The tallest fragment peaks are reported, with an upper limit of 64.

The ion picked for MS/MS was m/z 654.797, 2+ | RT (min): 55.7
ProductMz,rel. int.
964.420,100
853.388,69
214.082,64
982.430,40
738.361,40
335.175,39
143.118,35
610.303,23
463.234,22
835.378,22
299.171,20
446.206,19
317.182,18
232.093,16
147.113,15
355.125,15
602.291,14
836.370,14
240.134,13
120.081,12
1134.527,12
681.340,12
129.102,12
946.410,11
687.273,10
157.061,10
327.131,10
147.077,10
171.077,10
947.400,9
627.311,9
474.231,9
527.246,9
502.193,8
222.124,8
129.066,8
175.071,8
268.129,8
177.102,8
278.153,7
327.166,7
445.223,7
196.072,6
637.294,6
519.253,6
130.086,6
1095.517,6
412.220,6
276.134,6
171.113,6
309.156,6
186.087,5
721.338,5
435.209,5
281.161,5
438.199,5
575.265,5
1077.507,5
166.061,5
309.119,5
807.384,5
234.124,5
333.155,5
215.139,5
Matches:
#1 SSGIEN[-17.0265]GAFQGMK (confidence 75%)
Measured neutral mass: 1307.579 Da
What each peak is:
147.113 → y(1)
278.153 → y(2)
335.175 → y(3)
463.234 → y(4)
610.303 → y(5)
681.340 → y(6)
738.361 → y(7)
835.378 → y(8)
964.420 → y(9)
1077.507 → y(10)
1134.527 → y(11)
175.071 → b(2)
232.093 → b(3)
129.102 → y(1)-H2O
130.086 → y(1)-NH3
445.223 → y(4)-H2O
446.206 → y(4)-NH3
721.338 → y(7)-NH3
946.410 → y(9)-H2O
947.400 → y(9)-NH3
157.061 → b(2)-H2O
214.082 → b(3)-H2O
327.166 → b(4)-H2O
147.077 → a(2)
129.066 → internal GA
143.118 → internal GI-CO
171.113 → internal GI
186.087 → internal QG
276.134 → internal FQ
333.155 → internal FQG
355.125 → internal EN[-17.0265]GA
120.081 → imm F

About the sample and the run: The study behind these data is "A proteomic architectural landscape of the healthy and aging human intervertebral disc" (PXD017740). In terms of species, the sample is from Homo sapiens. Recorded for this sample: material: intervertebral disc; extract: 4M guanidine hydrochloride extract, tryptic peptides; fraction: high pH reversed-phase fraction 2. The proteins had been digested by trypsin. For these measurements the instrument was Orbitrap Fusion Lumos and fragmentation was done by HCD.